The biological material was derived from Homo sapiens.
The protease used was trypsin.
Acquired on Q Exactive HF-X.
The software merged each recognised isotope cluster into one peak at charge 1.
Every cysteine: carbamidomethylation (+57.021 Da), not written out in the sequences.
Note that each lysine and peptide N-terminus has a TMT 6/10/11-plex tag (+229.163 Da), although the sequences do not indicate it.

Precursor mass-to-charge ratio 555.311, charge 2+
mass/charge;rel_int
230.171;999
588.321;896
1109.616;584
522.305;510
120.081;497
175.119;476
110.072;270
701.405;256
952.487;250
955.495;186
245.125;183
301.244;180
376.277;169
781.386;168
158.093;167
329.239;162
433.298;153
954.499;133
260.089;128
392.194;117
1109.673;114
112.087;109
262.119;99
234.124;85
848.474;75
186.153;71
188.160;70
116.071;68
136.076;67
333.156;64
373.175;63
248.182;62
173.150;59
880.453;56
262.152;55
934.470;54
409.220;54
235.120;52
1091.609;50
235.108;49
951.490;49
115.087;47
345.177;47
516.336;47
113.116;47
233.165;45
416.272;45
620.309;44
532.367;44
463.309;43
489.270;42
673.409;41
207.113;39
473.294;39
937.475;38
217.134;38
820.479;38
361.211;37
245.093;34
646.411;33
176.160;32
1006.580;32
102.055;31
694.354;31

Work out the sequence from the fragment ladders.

The precursor, m/z 555.311 with charge state 2+, has neutral mass 1108.607 Da.

y series (read from the C-terminus; start 19.018, water plus a proton):
y1 175.119: +156.101 = R
y2 262.152: +87.033 = S
y3 409.220: +147.068 = F
y4 522.305: +113.085 = L/I
y6 694.354: +172.049 = a gap that may be D + G (this step gives no order)
y7 781.386: +87.032 = S
The last y ion falls 328.23 short of MH+, which corresponds to V with the terminal +229.16

Start at 1.007 (a proton) and follow the b series from the N-terminus:
b1 329.239: +328.232 = V with the terminal +229.16
b2 416.272: +87.033 = S
b3 473.294: +57.022 = G
b4 588.321: +115.027 = D
b5 701.405: +113.084 = L/I
b6 848.474: +147.069 = F
What remains between the final b ion and the whole peptide (MH+, less water)? 243.13 = a gap that may be R + S (this step gives no order)

Answer: the peptide is VSGDIFSR, with calculated mass 1108.608 Da. Note that the steps do not separate L from I.

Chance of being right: 0.99
Identified fragments: {"112.087": "R-17 immonium", "120.081": "F immonium", "158.093": "y1-17", "175.119": "y1", "207.113": "int FS-28", "230.171": "tag ion", "235.108": "int FS", "245.125": "y2-17", "260.089": "int SGD", "262.152": "y2", "301.244": "a1", "329.239": "b1", "373.175": "int SGDI", "392.194": "y3-17", "409.220": "y3", "416.272": "b2", "473.294": "b3", "522.305": "y4", "588.321": "b4", "620.309": "y5-17", "673.409": "a5", "694.354": "y6", "701.405": "b5", "781.386": "y7", "820.479": "a6", "848.474": "b6", "1109.616": "precursor"}